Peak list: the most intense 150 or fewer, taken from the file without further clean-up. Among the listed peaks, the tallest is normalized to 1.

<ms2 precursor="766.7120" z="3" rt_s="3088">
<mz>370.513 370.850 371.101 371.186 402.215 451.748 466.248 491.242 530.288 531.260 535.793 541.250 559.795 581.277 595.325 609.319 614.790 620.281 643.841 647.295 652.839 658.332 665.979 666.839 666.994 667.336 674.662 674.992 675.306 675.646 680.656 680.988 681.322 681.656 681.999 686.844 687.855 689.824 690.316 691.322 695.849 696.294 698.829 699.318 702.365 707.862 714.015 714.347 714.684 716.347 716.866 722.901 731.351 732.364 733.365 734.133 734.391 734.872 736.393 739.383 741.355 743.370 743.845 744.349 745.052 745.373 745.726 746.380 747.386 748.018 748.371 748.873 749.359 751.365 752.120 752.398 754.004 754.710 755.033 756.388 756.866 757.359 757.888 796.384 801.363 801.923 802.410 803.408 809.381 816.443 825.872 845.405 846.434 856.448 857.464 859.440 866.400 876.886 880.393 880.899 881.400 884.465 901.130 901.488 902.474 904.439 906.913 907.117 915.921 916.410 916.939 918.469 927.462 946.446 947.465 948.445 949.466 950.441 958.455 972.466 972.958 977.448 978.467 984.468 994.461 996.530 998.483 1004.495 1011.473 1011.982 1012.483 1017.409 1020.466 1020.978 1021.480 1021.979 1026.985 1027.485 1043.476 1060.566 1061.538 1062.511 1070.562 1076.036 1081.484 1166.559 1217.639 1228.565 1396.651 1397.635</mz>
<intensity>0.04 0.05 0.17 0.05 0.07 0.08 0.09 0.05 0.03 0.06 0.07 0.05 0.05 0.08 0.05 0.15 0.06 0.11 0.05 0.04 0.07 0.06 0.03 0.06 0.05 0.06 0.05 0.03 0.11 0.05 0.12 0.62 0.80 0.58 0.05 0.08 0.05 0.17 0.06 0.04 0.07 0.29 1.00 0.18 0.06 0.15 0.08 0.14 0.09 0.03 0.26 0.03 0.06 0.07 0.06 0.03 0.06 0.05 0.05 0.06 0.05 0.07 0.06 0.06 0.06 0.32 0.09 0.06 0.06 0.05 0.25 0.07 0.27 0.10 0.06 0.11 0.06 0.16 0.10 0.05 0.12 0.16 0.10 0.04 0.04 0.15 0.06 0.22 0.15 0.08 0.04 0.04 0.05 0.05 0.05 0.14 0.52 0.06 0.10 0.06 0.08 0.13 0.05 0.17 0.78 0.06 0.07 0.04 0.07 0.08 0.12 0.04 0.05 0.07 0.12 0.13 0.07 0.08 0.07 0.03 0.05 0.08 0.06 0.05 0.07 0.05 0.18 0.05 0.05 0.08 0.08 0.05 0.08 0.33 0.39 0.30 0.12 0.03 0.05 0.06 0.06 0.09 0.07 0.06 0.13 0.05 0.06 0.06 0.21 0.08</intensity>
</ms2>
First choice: Q(deam)RPYSVAVPAFSQGLDDYGAR [95%]
Mods: deamidation on Q1 | Molecular formula: C102H152N28O33 | Calculated monoisotopic mass: 2297.1077 Da | Precursor error: +2.8 ppm | Explained intensity: 42% | Protein match: BAR/IMD domain-containing adapter protein 2 (BAIAP2, Q9UQB8) | Location: 488-508 | Organism: Homo sapiens
Explained peaks:
| m/z | ion |
|---|---|
| 402.22 | b7++ |
| 451.75 | b8++ |
| 466.25 | y4 |
| 531.26 | internal PAFSQ |
| 535.79 | b10++ |
| 541.25 | y10++ |
| 581.28 | y5 |
| 609.32 | b11++ |
| 614.79 | y11++ |
| 643.84 | b12-H2O++ |
| 652.84 | b12++ |
| 689.82 | y13-H2O++ |
| 690.32 | y13-NH3++ |
| 696.29 | y6 |
| 698.83 | y13++ |
| 707.86 | b13-H2O++ |
| 714.35 | b6-H2O |
| 716.87 | b13++ |
| 732.36 | b6 |
| 733.37 | b6 M+1 |
| 745.37 | b14++ |
| 748.37 | y14++ |
| 748.87 | y14++ M+1 |
| 801.92 | b15++ |
| 803.41 | b7 |
| 809.38 | y7 |
| 859.44 | b16++ |
| 866.40 | y8 |
| 884.47 | b8-H2O |
| 902.47 | b8 |
| 916.94 | b17++ |
| 949.47 | y18-H2O++ |
| 958.46 | y18++ |
| 977.45 | y9-NH3 |
| 994.46 | y9 |
| 998.48 | b18++ |
| 1026.99 | b19++ |
| 1027.49 | b19++ M+1 |
| 1062.51 | b20++ |
| 1070.56 | b10 |
| 1076.04 | y20-H2O++ |
| 1081.48 | y10 |
| 1217.64 | b11 |
| 1228.57 | y11 |
| 1396.65 | y13 |

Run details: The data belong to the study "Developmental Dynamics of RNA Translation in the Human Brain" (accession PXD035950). Taxon: Homo sapiens. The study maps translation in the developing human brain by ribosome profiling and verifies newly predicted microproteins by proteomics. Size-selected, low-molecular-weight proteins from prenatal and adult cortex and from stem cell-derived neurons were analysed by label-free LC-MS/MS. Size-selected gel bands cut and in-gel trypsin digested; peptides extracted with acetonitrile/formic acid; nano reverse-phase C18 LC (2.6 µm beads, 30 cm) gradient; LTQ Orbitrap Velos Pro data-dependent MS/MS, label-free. Experimental condition: material: cerebral cortex; time: adult. Digestion protease: trypsin. Instrument: LTQ Orbitrap Velos, CID.